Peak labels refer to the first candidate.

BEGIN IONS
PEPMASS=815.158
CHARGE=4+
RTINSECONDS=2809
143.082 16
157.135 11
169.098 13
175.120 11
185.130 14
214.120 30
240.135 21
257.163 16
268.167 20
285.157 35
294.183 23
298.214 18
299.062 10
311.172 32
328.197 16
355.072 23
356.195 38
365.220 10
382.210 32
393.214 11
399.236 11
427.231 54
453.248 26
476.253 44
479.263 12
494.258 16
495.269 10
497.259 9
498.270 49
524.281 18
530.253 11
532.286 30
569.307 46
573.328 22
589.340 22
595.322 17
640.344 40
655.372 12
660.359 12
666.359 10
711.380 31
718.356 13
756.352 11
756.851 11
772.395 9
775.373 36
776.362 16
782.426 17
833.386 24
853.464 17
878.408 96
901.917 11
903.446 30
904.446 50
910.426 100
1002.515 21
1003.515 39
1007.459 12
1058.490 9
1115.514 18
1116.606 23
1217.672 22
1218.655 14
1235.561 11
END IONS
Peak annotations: y1 +R = 175.120 | y5 = 532.286 | y7 +GE = 718.356 | y8 +G = 775.373 | y11 +PGE = 1058.490 | y12 +G = 1115.514 | y17++ = 756.352 | y19++ +PG = 833.386 | y21++ +PG = 910.426 | b2 +AA = 143.082 | b3 +A = 214.120 | b4 +A = 285.157 | b5 +A = 356.195 | b6 +A = 427.231 | b7 +A = 498.270 | b8 +A = 569.307 | b9 +A = 640.344 | b10 +A = 711.380 | b11 +A = 782.426 | b12 +A = 853.464 | y21-NH3++ = 901.917 | a4 = 257.163 | a6 = 399.236 | internal IPG = 268.167 | internal IPGP = 365.220 | y17++ isotope = 756.851
Leading candidate: AAAAAAAAAAAAASVGGTIPGPGPGGGQGPGEGGEGQTAR (99%)
PTMs: none
Protein: Putative Polycomb group protein ASXL2 (ASXL2, Q76L83)
Precursor neutral mass: 3256.603 Da
Order not fixed by the main ion series: A13-I19, P20-G21, P22-G23, P24-Q28, P30-E32, G34-E35, G36-A39

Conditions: The sample was taken from Homo sapiens. The sample was digested using trypsin. MS2 fragmentation method: HCD.